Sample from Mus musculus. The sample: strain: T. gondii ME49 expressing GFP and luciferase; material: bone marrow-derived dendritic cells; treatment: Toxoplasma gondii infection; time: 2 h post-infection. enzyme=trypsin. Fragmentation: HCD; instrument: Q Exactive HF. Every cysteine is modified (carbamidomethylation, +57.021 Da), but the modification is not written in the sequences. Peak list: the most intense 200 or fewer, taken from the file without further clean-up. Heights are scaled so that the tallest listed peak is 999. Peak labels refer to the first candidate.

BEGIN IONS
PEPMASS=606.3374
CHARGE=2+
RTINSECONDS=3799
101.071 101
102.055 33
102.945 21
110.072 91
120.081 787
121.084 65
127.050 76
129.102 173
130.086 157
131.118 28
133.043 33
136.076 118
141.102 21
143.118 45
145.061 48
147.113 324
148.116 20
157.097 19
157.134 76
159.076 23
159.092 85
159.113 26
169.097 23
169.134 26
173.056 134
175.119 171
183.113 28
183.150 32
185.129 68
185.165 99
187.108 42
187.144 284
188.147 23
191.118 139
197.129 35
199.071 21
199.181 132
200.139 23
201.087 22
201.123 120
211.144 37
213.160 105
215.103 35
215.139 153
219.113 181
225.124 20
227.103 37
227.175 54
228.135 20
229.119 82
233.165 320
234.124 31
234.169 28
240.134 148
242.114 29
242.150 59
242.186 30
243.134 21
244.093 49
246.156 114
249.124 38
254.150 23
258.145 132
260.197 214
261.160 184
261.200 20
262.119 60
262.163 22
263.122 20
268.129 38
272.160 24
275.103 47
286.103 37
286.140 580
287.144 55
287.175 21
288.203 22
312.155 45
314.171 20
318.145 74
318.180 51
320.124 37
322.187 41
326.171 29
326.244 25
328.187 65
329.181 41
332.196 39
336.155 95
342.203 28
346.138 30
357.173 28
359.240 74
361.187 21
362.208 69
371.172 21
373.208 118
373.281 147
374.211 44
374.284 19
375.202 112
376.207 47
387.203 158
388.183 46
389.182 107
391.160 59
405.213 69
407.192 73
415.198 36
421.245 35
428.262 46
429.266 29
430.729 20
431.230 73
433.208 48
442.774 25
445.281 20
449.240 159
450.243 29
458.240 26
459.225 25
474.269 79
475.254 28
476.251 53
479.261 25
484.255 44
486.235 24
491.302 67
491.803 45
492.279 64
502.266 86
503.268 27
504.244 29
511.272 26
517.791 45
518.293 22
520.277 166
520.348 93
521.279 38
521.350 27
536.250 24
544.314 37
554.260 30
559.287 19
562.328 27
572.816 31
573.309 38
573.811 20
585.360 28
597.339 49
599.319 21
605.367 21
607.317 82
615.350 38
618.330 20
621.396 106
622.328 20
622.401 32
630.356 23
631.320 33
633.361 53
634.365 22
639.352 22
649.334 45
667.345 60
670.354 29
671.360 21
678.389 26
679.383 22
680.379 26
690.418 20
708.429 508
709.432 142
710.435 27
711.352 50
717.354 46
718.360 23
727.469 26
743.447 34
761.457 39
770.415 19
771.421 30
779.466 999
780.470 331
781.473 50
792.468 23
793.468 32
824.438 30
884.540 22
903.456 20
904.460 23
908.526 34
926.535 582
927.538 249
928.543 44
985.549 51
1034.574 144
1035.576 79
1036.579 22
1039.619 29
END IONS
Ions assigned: 147.11: y1, 260.20: y2, 373.28: y3, 520.35: y4, 621.40: y5, 708.43: y6, 779.47: y7, 926.54: y8, 1039.62: y9, 173.06: b2, 286.14: b3, 433.21: b4, 504.24: b5, 129.10: y1-H2O, 130.09: y1-NH3, 242.19: y2-H2O, 690.42: y6-H2O, 761.46: y7-H2O, 908.53: y8-H2O, 268.13: b3-H2O, 415.20: b4-H2O, 486.24: b5-H2O, 145.06: a2, 258.15: a3, 405.21: a4, 476.25: a5, 159.08: internal-AS, 191.12: internal-FA-CO, 199.18: internal-LI-CO, 201.12: internal-DL-CO, 219.11: internal-FA, 227.18: internal-LI, 229.12: internal-DL, 233.17: internal-LF-CO, 249.12: internal-TF, 261.16: internal-LF, 318.15: internal-STF-H2O, 332.20: internal-LFA, 336.16: internal-STF, 362.21: internal-TFL, 407.19: internal-FAST, 449.24: internal-STFL, 120.08: imm F, 121.08: imm F 13C, 148.12: y1 13C, 234.17: internal-LF-CO 13C, 261.20: y2 13C, 262.16: internal-LF 13C, 287.14: b3 13C, 374.28: y3 13C, 450.24: internal-STFL 13C, 521.35: y4 13C, 622.40: y5 13C, 709.43: y6 13C, 710.44: y6 13C2, 780.47: y7 13C, 781.47: y7 13C2, 927.54: y8 13C, 928.54: y8 13C2
Suggested sequence: GDLFASTFLIK (99%)
Calculated mass: 1210.6598 Da
Error: +0.4 ppm
Intensity explained: 56%
Backbone bonds with an ion: 9 of 10
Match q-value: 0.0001
Source protein: Rabankyrin-5 (Ankfy1, Q810B6)
Protein positions: 300-310
Organism: Mus musculus
Measured neutral mass: 1210.660 Da
Probable co-eluting peptide: TLIDVLQPLIAEHQAR, charge 3, m/z 606.35; its peaks: 175.12: y1, 215.14: b2, 246.16: y2, 511.27: y4, 711.35: y6, 824.44: y7, 1034.57: y9